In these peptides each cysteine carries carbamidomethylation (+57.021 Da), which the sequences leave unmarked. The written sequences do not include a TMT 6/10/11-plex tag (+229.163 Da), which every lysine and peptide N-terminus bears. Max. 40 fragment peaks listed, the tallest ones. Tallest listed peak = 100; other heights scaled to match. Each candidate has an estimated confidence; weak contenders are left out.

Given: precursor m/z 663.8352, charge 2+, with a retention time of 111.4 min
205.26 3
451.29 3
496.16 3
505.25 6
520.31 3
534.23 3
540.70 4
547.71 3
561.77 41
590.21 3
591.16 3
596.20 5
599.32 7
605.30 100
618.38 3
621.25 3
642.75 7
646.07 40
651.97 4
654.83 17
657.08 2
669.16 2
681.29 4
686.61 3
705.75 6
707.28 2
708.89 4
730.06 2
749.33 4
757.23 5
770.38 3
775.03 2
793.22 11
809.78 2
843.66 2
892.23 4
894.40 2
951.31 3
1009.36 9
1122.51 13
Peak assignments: 205.26 is y2, 534.23 is y5, 681.29 is y6, 646.07 is b4, 793.22 is b5, 894.40 is b6, 1009.36 is b7, 1122.51 is b8, 618.38 is a4, 654.83 is precursor-H2O++
Possible identities:
* DSDVFTDLSV | 0.99
Elemental formula: C55[13C]4H92N11[15N]O22
Backbone bonds with an ion: 5 of 9
Organism: Mus musculus
Order not fixed by the main ion series: D1-V4, S9-V10

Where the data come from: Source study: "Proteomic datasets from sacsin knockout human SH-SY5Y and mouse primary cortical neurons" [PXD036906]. Sample: Mus musculus. Enzyme used for proteolysis: trypsin. MS2 fragmentation method: CID. Expect fragment mass errors of up to 0.5 m/z.